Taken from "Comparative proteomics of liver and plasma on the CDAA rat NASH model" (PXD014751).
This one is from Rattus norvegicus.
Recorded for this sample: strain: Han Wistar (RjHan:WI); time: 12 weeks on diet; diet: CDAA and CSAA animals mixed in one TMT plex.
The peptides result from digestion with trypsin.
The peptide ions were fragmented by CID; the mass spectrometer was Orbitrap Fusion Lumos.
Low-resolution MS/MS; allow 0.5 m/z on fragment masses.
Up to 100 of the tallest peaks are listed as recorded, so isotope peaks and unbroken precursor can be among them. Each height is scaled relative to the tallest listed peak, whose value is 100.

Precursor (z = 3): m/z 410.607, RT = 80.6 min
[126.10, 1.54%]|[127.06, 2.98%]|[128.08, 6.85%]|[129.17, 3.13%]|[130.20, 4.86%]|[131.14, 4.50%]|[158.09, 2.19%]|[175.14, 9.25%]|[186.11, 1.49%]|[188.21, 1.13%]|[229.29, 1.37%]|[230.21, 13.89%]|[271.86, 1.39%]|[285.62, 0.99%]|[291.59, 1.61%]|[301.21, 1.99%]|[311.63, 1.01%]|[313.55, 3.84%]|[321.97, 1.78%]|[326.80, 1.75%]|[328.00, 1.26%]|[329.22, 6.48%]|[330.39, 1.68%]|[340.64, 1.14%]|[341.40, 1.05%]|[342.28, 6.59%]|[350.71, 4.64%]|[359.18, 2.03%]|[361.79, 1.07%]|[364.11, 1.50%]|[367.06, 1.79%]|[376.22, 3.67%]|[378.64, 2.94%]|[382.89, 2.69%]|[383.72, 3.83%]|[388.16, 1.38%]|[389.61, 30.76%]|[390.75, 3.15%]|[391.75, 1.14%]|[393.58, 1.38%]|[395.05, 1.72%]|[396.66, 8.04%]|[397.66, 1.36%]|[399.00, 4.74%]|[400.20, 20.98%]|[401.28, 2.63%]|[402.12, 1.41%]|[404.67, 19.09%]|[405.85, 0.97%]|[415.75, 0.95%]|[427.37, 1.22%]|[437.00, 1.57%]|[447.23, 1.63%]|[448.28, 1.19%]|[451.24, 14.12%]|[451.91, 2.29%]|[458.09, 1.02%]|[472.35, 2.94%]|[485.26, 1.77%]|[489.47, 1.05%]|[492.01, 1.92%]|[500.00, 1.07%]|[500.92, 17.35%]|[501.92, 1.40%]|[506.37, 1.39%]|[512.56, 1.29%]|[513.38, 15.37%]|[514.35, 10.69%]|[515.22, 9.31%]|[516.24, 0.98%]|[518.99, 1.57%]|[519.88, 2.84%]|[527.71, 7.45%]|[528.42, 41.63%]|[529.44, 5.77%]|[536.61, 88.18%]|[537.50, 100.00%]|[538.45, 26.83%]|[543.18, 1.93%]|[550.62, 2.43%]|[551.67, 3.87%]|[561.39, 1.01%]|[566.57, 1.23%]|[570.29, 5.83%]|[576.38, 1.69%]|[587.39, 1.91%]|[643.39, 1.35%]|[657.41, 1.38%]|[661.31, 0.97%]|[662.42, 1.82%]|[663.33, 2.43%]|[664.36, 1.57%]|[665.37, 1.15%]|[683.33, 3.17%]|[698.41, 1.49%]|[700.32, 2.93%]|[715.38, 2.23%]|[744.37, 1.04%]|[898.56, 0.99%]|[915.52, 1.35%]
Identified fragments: 528.42 [b6++], 400.20 [b2+], 404.67 [parent-H2O+++], 513.38 [b3+], 451.24 [y6++], 175.14 [y1+], 329.22 [b1+], 570.29 [b4+], 401.28 [b2+ isotope], 158.09 [y1-NH3+], 359.18 [y4++]
Peptide call: (tmt)-VAIGQK(tmt)R (0.98)
Mods: a TMT 6/10/11-plex tag on the N-terminus and a TMT 6/10/11-plex tag on K6; Monoisotopic mass: 1228.8021 Da; Intensity explained: 23%; Cleavages seen: 5 of 6; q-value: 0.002; Observed mass: 1228.799 Da; Termini: one end was not made by the enzyme; Stretches of unproven order: Q5-K6